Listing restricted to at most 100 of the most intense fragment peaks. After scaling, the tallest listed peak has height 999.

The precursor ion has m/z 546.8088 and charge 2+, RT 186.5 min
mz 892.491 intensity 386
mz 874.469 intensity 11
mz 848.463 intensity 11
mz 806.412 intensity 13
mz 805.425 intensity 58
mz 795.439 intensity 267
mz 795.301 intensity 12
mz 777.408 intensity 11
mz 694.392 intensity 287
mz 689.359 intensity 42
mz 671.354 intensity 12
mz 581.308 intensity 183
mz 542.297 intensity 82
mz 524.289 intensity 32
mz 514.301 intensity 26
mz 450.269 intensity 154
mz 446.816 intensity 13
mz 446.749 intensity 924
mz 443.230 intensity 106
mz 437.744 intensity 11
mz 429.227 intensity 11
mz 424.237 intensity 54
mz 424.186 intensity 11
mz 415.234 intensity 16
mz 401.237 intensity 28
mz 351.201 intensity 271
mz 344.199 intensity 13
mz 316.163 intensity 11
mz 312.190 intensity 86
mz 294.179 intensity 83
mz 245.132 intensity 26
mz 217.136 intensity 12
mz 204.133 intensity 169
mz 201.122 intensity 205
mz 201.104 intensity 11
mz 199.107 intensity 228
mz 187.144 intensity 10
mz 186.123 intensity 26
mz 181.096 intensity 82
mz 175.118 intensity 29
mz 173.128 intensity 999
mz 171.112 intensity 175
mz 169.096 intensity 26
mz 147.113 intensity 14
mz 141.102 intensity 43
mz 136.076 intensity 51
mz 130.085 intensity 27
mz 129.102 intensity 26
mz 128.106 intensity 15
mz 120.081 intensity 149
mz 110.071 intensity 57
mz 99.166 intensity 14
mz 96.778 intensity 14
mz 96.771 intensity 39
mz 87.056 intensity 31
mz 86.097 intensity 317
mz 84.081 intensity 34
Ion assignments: 204.133 (y1 +K[Carbamidomethyl]), 351.201 (y2 +F), 450.269 (y3 +V), 581.308 (y4 +M), 694.392 (y5 +L), 795.439 (y6 +T), 892.491 (y7 +P), 446.749 (y7(2+)), 201.122 (b2 +SI), 186.123 (y1-H2O), 437.744 (y7-H2O(2+)), 173.128 (a2), 171.112 (PT-CO internal), 181.096 (PT-H2O internal), 199.107 (PT internal), 217.136 (LM-CO internal), 245.132 (LM internal), 294.179 (IPT-H2O internal), 312.190 (IPT internal), 344.199 (LMV internal), 443.230 (PTLM internal), 542.297 (PTLMV internal), 86.097 (immonium L/I), 120.081 (immonium F)
Match: SIPTLMVFK[Carbamidomethyl]
Estimated probability: 60%

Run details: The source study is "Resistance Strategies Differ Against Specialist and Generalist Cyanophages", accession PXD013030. Digested with trypsin. Fragmentation: HCD; instrument: Q Exactive.